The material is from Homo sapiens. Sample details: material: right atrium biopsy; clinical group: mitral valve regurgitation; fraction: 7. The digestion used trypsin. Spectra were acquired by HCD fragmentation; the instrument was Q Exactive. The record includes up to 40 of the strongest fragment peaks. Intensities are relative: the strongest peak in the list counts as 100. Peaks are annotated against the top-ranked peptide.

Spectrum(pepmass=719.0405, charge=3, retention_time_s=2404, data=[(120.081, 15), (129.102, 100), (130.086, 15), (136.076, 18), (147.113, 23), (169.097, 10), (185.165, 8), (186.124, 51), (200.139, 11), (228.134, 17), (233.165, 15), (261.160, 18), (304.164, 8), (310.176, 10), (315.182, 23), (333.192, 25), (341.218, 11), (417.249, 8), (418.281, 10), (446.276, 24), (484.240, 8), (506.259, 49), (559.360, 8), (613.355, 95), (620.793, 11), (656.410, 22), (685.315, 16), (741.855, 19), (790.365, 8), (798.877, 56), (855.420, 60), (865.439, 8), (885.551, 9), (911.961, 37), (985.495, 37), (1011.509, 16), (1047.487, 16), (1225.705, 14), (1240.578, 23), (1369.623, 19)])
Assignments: immonium F (120.081) | y1-H2O (129.102) | y1-NH3 (130.086) | immonium Y (136.076) | y1 (147.113) | b2-NH3 (169.097) | b2 (186.124) | int IN-CO (200.139) | int IN (228.134) | int FL-CO (233.165) | int FL (261.160) | y2 (310.176) | b3-H2O (315.182) | b3 (333.192) | int LIN (341.218) | a4 (418.281) | b4 (446.276) | y4 (484.240) | y8++ (506.259) | b5 (559.360) | y11++ (620.793) | y12++ (685.315) | y13++ (741.855) | y14-NH3++ (790.365) | y14++ (798.877) | y15++ (855.420) | y16++ (911.961) | y17++ (985.495) | y8 (1011.509) | y11 (1240.578) | y12 (1369.623)
Peptide candidates:
  GKFLINLEGGDIREESSYK - secure
Formula: C95H151N25O32
Theoretical neutral mass: 2154.0957 Da
From protein: Isoleucine--tRNA ligase, mitochondrial (IARS2, Q9NSE4)
Protein's organism: Homo sapiens
Measured neutral mass: 2154.100 Da
Residues whose order the peaks leave open: G1-K2, G9-D11, I12-E15